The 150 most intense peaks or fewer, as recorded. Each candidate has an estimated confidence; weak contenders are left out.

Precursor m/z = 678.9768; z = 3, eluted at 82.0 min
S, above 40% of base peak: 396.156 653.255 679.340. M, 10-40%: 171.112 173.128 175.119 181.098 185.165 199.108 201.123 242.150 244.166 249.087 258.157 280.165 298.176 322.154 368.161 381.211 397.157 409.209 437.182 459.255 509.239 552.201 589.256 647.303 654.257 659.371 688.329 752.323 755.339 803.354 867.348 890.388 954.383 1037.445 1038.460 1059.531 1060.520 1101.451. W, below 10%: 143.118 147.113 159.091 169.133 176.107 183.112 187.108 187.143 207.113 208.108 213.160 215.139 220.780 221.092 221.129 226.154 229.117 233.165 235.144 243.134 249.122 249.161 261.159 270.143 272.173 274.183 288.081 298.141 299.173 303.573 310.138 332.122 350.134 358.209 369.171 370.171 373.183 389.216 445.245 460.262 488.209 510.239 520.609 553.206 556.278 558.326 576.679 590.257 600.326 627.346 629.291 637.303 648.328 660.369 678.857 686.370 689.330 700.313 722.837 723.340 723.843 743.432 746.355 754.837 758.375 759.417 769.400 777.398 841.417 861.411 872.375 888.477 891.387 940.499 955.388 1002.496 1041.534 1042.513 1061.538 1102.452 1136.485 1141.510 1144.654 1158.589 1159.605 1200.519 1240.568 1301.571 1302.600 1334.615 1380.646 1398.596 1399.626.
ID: [Formyl]-GYFIQPTVFSDVTDDM[Oxidation]R, probability 90%
Mods: formylation on the N-terminus and oxidation on M16
Share of listed intensity explained: 45%
Bond coverage: 14 of 16
Protein's organism: Bos taurus
Neutral mass: 2033.909 Da
Order not shown by the fragments: G1-Y2, T13-D14
Ions assigned: y1+ 175.119, a2+ 221.092, b2+ 249.087, y2-CH4SO+ 258.157, int(PTV-H2O) 280.165, int(PTV) 298.176, y2+ 322.154, int(FSD-H2O) 332.122, int(FSD) 350.134, a3+ 368.161, y3-CH4SO+ 373.183, int(FIQ) 389.216, b3+ 396.156, b3+ 13C 397.157, y3+ 437.182, int(PTVF) 445.245, y4-CH4SO+ 488.209, b4+ 509.239, b4+ 13C 510.239, y5-CH4SO+ 589.256, y5-CH4SO+ 13C 590.257, b5+ 637.303, int(PTVFSD) 647.303, y5+ 653.255, y5+ 13C 654.257, y6-CH4SO+ 688.329, y6-CH4SO+ 13C 689.330, y6+ 752.323, y13-H2O++ 754.837, y7-CH4SO+ 803.354, y7+ 867.348, y8-CH4SO+ 890.388, y8-CH4SO+ 13C 891.387, y8+ 954.383, y8+ 13C 955.388, y9+ 1101.451, y9+ 13C 1102.452, y10+ 1200.519, y11+ 1301.571, y12-CH4SO+ 1334.615

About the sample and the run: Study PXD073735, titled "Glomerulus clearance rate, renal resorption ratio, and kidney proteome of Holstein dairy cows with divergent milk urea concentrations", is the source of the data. Material from Bos taurus was analysed. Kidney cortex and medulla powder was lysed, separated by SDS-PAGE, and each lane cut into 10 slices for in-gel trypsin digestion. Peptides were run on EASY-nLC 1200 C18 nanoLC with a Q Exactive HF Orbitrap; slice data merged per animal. Experimental condition: strain: German Holstein; material: kidney cortex and medulla; medium: total mixed ration, 15% crude protein. Digest: trypsin. These spectra were measured on Q Exactive HF.